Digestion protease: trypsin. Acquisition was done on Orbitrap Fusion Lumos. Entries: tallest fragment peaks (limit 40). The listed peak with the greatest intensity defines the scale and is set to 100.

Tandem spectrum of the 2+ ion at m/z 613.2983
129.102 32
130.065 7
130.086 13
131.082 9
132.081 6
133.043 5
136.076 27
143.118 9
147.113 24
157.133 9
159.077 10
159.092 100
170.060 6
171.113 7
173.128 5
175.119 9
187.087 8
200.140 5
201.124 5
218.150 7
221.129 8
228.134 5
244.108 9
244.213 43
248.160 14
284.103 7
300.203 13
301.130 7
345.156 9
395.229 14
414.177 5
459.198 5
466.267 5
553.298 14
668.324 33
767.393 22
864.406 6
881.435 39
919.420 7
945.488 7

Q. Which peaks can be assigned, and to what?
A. y1-H2O at 129.10, y1-NH3 at 130.09, a2 at 131.08, y1 at 147.11, b2 at 159.08, immonium W at 159.09, int. GW at 244.11, y2 at 248.16, int. WN at 301.13, b3 at 345.16, y3 at 395.23, b4 at 459.20, y4 at 466.27, y5 at 553.30, y6 at 668.32, y7 at 767.39, y8-NH3 at 864.41, y8 at 881.44

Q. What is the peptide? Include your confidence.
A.
* TGWNVDSAFTK	very strong

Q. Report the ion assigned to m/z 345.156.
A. The ion observed at m/z 345.156 is b3. It represents the first 3 residues (TGW), charge 1+.

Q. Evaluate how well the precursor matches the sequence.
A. Computed m/z 613.2960, giving +3.7 ppm error.